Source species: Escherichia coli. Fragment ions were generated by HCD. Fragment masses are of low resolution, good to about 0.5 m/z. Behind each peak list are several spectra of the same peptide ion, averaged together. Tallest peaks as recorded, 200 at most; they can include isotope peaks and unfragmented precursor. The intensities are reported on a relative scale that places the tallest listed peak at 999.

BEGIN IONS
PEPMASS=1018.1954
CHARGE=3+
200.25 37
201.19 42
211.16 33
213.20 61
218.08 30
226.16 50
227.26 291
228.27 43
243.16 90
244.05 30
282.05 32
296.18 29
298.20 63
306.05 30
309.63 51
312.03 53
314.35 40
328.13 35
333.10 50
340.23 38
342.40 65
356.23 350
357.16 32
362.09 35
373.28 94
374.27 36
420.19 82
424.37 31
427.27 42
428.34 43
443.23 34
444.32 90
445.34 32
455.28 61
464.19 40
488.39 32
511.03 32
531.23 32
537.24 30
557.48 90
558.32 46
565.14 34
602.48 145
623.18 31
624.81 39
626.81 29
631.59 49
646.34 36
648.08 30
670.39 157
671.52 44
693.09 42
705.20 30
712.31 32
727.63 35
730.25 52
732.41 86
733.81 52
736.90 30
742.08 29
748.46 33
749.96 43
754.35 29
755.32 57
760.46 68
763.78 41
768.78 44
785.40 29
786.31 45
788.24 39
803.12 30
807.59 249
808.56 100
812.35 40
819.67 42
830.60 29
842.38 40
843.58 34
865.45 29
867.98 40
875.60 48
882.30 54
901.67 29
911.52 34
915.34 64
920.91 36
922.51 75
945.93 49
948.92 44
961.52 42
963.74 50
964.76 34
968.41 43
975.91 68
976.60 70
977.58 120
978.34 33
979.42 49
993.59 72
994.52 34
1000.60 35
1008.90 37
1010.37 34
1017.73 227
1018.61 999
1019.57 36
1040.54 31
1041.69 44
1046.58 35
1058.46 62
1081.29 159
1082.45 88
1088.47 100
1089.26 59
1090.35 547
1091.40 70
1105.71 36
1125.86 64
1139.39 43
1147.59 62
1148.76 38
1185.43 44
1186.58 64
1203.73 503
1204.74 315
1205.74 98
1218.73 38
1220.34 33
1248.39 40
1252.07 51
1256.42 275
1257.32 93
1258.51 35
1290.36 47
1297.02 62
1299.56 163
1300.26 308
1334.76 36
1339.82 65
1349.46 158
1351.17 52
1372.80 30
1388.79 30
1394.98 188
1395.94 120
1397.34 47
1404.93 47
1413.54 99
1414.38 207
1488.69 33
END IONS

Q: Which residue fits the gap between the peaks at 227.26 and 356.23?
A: Spacing 128.97 -> glutamate (E), residue mass 129.04.

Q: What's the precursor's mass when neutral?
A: Take the m/z, subtract 1.00728, multiply what remains by 3, and you get 3051.564 Da.

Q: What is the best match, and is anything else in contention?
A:
#1 ILEVSGC[Carbamidomethyl]DPQTTEL[Label:13C(6)]DGKPLADHLLAPTR (confidence 99%)

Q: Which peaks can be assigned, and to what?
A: b(2) 227.26 | b(3) 356.23 | b(3) iso1 357.16 | y(3) 373.28 | y(4) 444.32 | y(4) iso1 445.34 | b(4) 455.28 | y(5) 557.48 | y(11)²⁺ 602.48 | y(6) 670.39 | y(6) iso1 671.52 | y(7) 807.59 | y(7) iso1 808.56 | y(8) 922.51 | y(9)-NH3 976.60 | y(18)²⁺ 977.58 | y(9) 993.59 | y(9) iso1 994.52 | y(19)²⁺ 1041.69 | y(20)-H2O²⁺ 1081.29 | y(20)²⁺ 1090.35 | y(21)²⁺ 1147.59 | y(11) 1203.73 | y(11) iso1 1204.74 | y(23)²⁺ 1256.42 | y(24)²⁺ 1299.56 | y(25)²⁺ 1349.46 | y(13) 1388.79 | y(26)-H2O²⁺ 1404.93 | y(26)²⁺ or b(13)-NH3 1413.54

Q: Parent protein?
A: Phosphoribosylformylglycinamidine cyclo-ligase (purM, P08178), residues 200 to 227.